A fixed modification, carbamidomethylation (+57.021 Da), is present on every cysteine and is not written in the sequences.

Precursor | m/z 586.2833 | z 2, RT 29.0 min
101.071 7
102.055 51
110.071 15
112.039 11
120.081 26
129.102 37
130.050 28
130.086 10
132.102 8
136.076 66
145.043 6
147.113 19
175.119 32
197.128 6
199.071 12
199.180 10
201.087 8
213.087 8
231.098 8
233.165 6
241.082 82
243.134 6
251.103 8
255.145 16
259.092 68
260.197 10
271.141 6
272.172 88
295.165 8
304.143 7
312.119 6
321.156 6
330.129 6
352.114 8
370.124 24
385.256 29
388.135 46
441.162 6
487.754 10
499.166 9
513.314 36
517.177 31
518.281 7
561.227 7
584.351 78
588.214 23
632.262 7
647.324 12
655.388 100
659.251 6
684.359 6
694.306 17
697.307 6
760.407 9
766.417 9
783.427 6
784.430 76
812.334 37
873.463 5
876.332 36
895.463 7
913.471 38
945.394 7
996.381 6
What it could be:
1. [Acetyl]-SEEEAAQIPR | 0.99
Mods: acetylation on the N-terminus
Chemical formula: C48H78N14O20
Bond coverage: 9 of 9
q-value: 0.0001
Neutral mass: 1170.552 Da
Order taken from the database: none
Ion assignments:
y1+	175.12
y2+	272.17
y3+	385.26
y4+	513.31
y5+	584.35
y6+	655.39
y7+	784.43
y8+	913.47
b1+	130.05
b2+	259.09
b3+	388.14
b4+	517.18
b5+	588.21
b6+	659.25
y2-NH3+	255.15
y7-H2O+	766.42
y8-H2O+	895.46
b2-H2O+	241.08
b3-H2O+	370.12
b4-H2O+	499.17
a1+	102.06
a2+	231.10
int. EA	201.09
int. AAQ	271.14
int. EEA-H2O	312.12
int. EEA	330.13
Q immonium	101.07

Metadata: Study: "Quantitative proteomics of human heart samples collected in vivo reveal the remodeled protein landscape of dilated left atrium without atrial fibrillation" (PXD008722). The sample comes from Homo sapiens. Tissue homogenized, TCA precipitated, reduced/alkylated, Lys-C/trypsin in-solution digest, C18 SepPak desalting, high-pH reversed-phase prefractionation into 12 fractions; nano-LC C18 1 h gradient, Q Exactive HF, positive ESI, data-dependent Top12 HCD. Sample details: material: right atrium biopsy; clinical group: mitral valve regurgitation; fraction: 5. Protease used: trypsin. Spectra were acquired by HCD fragmentation.